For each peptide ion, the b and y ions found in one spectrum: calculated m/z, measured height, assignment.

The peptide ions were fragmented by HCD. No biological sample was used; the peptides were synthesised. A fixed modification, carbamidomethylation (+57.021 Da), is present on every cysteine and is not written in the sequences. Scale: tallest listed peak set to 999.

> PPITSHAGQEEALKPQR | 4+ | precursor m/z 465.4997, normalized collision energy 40
(175.1190) 353 <y1>
(195.1128) 44 <b2>
(200.6188) 69 <y3++>
(264.6663) 33 <y4++>
(303.1775) 169 <y2>
(308.1969) 14 <b3>
(317.1714) 72 <b6++>
(352.6899) 26 <b7++>
(356.7269) 35 <y6++>
(381.2007) 35 <b8++>
(400.2303) 999 <y3>
(421.2481) 24 <y7++>
(445.2299) 109 <b9++>
(455.2408) 33 <y12+++>
(484.2514) 19 <y13+++>
(485.7694) 20 <y8++>
(496.2766) 69 <b5>
(509.7513) 139 <b10++>
(528.3253) 251 <y4>
(549.7988) 21 <y9++>
(574.2725) 154 <b11++>
(578.3094) 85 <y10++>
(609.7911) 27 <b12++>
(613.8280) 62 <y11++>
(633.3355) 40 <b6>
(641.4093) 115 <y5>
(682.3575) 74 <y12++>
(704.3726) 30 <b7>
(712.4464) 136 <y6>
(725.8735) 30 <y13++>
(761.3940) 21 <b8>
(776.3973) 29 <y14++>
(841.4890) 75 <y7>
(970.5316) 63 <y8>
(1155.6117) 69 <y10>
(1226.6488) 58 <y11>

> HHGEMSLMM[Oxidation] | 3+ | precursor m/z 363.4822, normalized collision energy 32
(138.0662) 179 <b2++>
(166.0532) 999 <y1>
(231.0982) 146 <b4++>
(275.1251) 687 <b2>
(332.1466) 115 <b3>
(340.1345) 111 <b6++>
(461.1891) 341 <b4>
(462.1967) 72 <b8++>
(592.2296) 129 <b5>
(679.2617) 143 <b6>

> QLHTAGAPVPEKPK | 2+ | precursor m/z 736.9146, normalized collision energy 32
(147.1128) 62 <y1>
(244.1656) 999 <y2>
(372.2605) 224 <y3>
(379.2088) 317 <b3>
(480.2565) 80 <b4>
(551.2936) 200 <b5>
(598.3559) 711 <y5>
(616.3433) 532 <y12++>
(679.3522) 325 <b7>
(794.4771) 417 <y7>
(875.4734) 126 <b9>
(922.5356) 473 <y9>
(993.5728) 471 <y10>
(1094.6205) 560 <y11>
(1231.6793) 120 <y12>

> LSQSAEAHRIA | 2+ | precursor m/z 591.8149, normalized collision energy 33
(201.1234) 137 <b2>
(203.1390) 25 <y2>
(284.1717) 11 <y5++>
(329.1819) 56 <b3>
(348.6930) 15 <y6++>
(359.2401) 235 <y3>
(384.2116) 39 <y7++>
(416.2140) 57 <b4>
(427.7276) 134 <y8++>
(487.2511) 26 <b5>
(490.7491) 257 <b9++>
(491.7569) 224 <y9++>
(496.2990) 335 <y4>
(535.2729) 631 <y10++>
(547.2911) 90 <b10++>
(567.3362) 452 <y5>
(616.2937) 21 <b6>
(687.3308) 11 <b7>
(696.3787) 490 <y6>
(767.4158) 481 <y7>
(824.3897) 30 <b8>
(854.4479) 999 <y8>
(980.4908) 28 <b9>
(982.5065) 207 <y9>
(1069.5385) 167 <y10>

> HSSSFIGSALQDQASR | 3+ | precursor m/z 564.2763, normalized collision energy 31
(175.1190) 122 <y1>
(225.0982) 93 <b2>
(262.1510) 128 <y2>
(273.6190) 21 <b5++>
(330.1610) 129 <b6++>
(333.1881) 162 <y3>
(352.6697) 64 <y6++>
(358.6718) 110 <b7++>
(399.1623) 36 <b4>
(402.1878) 117 <b8++>
(409.2118) 118 <y7++>
(437.7063) 47 <b9++>
(461.2467) 303 <y4>
(488.2463) 41 <y9++>
(494.2484) 19 <b10++>
(546.2307) 531 <b5>
(558.2776) 72 <b11++>
(576.2736) 708 <y5>
(659.3148) 267 <b6>
(690.3493) 33 <y13++>
(704.3322) 999 <y6>
(716.3362) 230 <b7>
(733.8654) 49 <y14++>
(803.3682) 163 <b8>
(817.4163) 448 <y7>
(874.4053) 360 <b9>
(888.4534) 119 <y8>
(975.4854) 51 <y9>
(987.4894) 80 <b10>
(1032.5068) 155 <y10>

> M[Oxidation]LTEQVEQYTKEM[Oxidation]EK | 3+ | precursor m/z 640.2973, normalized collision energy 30
(147.1128) 122 <y1>
(261.1267) 409 <b2>
(276.1554) 22 <y2>
(362.1744) 122 <b3>
(391.1917) 27 <y6++>
(423.1908) 69 <y3>
(472.7233) 96 <y7++>
(491.2170) 17 <b4>
(536.7526) 115 <y8++>
(552.2334) 117 <y4>
(601.2739) 205 <y9++>
(650.8081) 215 <y10++>
(680.3284) 123 <y5>
(714.8374) 264 <y11++>
(718.3440) 59 <b6>
(779.3587) 380 <y12++>
(781.3760) 219 <y6>
(829.8825) 999 <y13++>
(886.4246) 135 <y14++>
(944.4393) 209 <y7>
(1072.4979) 142 <y8>
(1201.5405) 169 <y9>
(1300.6089) 66 <y10>

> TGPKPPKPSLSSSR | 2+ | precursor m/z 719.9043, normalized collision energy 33
(159.0764) 28 <b2>
(175.1190) 61 <y1>
(256.1292) 71 <b3>
(384.2242) 128 <b4>
(479.7694) 32 <y9++>
(481.2769) 87 <b5>
(528.2958) 436 <y10++>
(640.8697) 72 <y12++>
(669.3804) 52 <y13++>
(706.4246) 28 <b7>
(733.3839) 171 <y7>
(958.5316) 175 <y9>
(1055.5844) 999 <y10>

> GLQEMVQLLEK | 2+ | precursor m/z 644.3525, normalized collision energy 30
(147.1128) 196 <y1>
(171.1128) 320 <b2>
(276.1554) 240 <y2>
(299.1714) 260 <b3>
(365.2289) 9 <y6++>
(389.2395) 273 <y3>
(428.2140) 169 <b4>
(430.7491) 35 <y7++>
(502.3235) 378 <y4>
(559.2545) 47 <b5>
(559.2997) 52 <y9++>
(630.3821) 553 <y5>
(658.3229) 57 <b6>
(729.4505) 689 <y6>
(860.4910) 711 <y7>
(899.4655) 13 <b8>
(989.5336) 999 <y8>
(1012.5496) 12 <b9>
(1117.5922) 252 <y9>

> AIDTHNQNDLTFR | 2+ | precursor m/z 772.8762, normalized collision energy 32
(175.1190) 733 <y1>
(185.1284) 488 <b2>
(300.1554) 439 <b3>
(322.1874) 259 <y2>
(401.2031) 196 <b4>
(423.2350) 352 <y3>
(536.3191) 760 <y4>
(538.2620) 238 <b5>
(572.7783) 493 <y9++>
(623.3022) 269 <y10++>
(652.3049) 389 <b6>
(680.8157) 180 <y11++>
(780.3635) 239 <b7>
(893.4476) 333 <y7>
(1007.4905) 999 <y8>
(1144.5494) 264 <y9>

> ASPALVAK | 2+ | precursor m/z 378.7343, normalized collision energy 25
(147.1128) 179 <y1>
(159.0764) 161 <b2>
(218.1499) 17 <y2>
(299.6998) 999 <y6++>
(317.2183) 18 <y3>
(343.2158) 40 <y7++>
(430.3024) 40 <y4>
(501.3395) 90 <y5>
(598.3923) 451 <y6>

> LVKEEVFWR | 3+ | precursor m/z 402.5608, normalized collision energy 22
(171.1310) 1 <b3++>
(175.1190) 104 <y1>
(181.1028) 14 <y2++>
(213.1598) 142 <b2>
(235.6523) 7 <b4++>
(254.6370) 393 <y3++>
(300.1736) 75 <b5++>
(304.1712) 34 <y4++>
(341.2547) 14 <b3>
(349.7078) 87 <b6++>
(361.1983) 655 <y2>
(423.2420) 9 <b7++>
(470.2973) 26 <b4>
(497.2613) 819 <y7++>
(508.2667) 999 <y3>
(546.7955) 708 <y8++>
(599.3399) 267 <b5>
(607.3351) 76 <y4>
(698.4083) 117 <b6>
(736.3777) 46 <y5>
(845.4767) 5 <b7>
(865.4203) 142 <y6>
(993.5153) 3 <y7>

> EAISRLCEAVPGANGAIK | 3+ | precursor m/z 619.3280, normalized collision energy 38
(147.1128) 232 <y1>
(201.0870) 186 <b2>
(260.1969) 155 <y2>
(331.2340) 62 <y3>
(364.2085) 379 <y8++>
(388.2554) 393 <y4>
(415.7131) 22 <b7++>
(480.2344) 16 <b8++>
(502.2984) 61 <y5>
(557.3042) 90 <b5>
(573.3355) 69 <y6>
(630.3569) 284 <y7>
(670.3882) 56 <b6>
(727.4097) 789 <y8>
(728.3904) 999 <y14++>
(830.4189) 211 <b7>
(959.4615) 688 <b8>
(1030.4987) 706 <b9>
(1129.5670) 143 <b10>